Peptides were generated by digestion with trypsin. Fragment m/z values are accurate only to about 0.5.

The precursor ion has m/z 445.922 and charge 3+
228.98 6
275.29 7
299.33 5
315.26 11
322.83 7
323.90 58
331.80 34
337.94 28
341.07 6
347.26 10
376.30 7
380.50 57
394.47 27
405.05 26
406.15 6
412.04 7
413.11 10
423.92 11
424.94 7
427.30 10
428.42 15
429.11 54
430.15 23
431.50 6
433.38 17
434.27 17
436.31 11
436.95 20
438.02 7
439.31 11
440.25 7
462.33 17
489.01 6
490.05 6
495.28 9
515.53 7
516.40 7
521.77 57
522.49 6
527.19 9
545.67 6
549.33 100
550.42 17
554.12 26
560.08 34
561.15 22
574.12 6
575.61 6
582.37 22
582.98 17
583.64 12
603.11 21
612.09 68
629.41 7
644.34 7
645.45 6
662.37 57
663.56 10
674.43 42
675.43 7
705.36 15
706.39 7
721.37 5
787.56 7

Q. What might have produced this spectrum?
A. IGKDLFLSDTVK [high, 99%]

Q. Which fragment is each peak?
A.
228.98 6 unassigned
275.29 7 unassigned
299.33 5 b3
315.26 11 unassigned
322.83 7 unassigned
323.90 58 unassigned
331.80 34 y6^2
337.94 28 b6^2
341.07 6 unassigned
347.26 10 y3
376.30 7 unassigned
380.50 57 unassigned
394.47 27 b7^2
405.05 26 unassigned
406.15 6 unassigned
412.04 7 unassigned
413.11 10 unassigned
423.92 11 unassigned
424.94 7 unassigned
427.30 10 unassigned
428.42 15 unassigned
429.11 54 unassigned
430.15 23 unassigned
431.50 6 unassigned
433.38 17 unassigned
434.27 17 unassigned
436.31 11 unassigned
436.95 20 unassigned
438.02 7 unassigned
439.31 11 unassigned
440.25 7 unassigned
462.33 17 y4
489.01 6 unassigned
490.05 6 unassigned
495.28 9 b9^2
515.53 7 unassigned
516.40 7 unassigned
521.77 57 unassigned
522.49 6 unassigned
527.19 9 b5
545.67 6 unassigned
549.33 100 y5
550.42 17 y5 isotope
554.12 26 unassigned
560.08 34 unassigned
561.15 22 unassigned
574.12 6 unassigned
575.61 6 unassigned
582.37 22 unassigned
582.98 17 unassigned
583.64 12 y10^2
603.11 21 unassigned
612.09 68 y11^2
629.41 7 unassigned
644.34 7 unassigned
645.45 6 unassigned
662.37 57 y6
663.56 10 y6 isotope
674.43 42 b6
675.43 7 b6 isotope
705.36 15 unassigned
706.39 7 unassigned
721.37 5 unassigned
787.56 7 b7